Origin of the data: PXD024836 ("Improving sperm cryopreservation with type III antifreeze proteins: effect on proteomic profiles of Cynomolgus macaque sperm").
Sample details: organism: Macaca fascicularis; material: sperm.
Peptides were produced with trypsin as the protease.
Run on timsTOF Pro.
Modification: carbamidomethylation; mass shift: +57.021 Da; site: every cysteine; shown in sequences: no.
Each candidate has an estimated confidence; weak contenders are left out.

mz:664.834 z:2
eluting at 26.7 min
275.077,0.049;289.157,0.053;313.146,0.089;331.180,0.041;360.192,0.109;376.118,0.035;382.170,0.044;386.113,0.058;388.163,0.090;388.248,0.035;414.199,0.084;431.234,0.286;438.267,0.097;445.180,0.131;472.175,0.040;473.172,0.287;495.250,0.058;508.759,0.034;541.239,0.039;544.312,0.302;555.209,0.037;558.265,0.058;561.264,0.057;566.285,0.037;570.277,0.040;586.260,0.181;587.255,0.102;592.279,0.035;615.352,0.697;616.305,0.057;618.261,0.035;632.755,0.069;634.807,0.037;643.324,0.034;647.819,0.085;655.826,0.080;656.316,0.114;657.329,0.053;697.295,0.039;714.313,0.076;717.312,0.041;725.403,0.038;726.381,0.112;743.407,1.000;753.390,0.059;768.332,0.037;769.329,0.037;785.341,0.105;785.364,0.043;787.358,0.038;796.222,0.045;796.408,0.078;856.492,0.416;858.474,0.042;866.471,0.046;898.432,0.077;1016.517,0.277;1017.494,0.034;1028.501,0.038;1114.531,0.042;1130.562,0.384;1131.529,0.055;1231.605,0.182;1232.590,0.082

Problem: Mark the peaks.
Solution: 289.157 is y2; 360.192 is y3; 431.234 is y4; 544.312 is y5; 615.352 is y6; 743.407 is y7; 856.492 is y8; 1016.517 is y9; 508.759 is y9 2+; 1130.562 is y10; 1231.605 is y11; 616.305 is y11 2+; 313.146 is b3; 473.172 is b4; 586.260 is b5; 714.313 is b6; 785.364 is b7; 898.432 is b8; 414.199 is y4-NH3; 726.381 is y7-NH3; 697.295 is b6-NH3; 768.332 is b7-NH3; 445.180 is a4; 558.265 is a5; 655.826 is parent-H2O 2+; 656.316 is parent-NH3 2+; 275.077 is internal NC; 769.329 is b7-NH3 M+1

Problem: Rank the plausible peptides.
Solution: PTNCIQAIAANR
Match probability: 99%
Not ruled out: none close

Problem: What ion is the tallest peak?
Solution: m/z 743.407 is due to y7, that is, the last 7 residues (QAIAANR), charge 1+.

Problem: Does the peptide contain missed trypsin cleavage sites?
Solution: No, none.

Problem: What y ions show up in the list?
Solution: y2, y3, y4, y5, y6, y7, y8, y9, y10 and y11.

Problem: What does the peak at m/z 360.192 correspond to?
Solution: The signal at m/z 360.192 is annotated y3: the last 3 residues (ANR), charge 1+.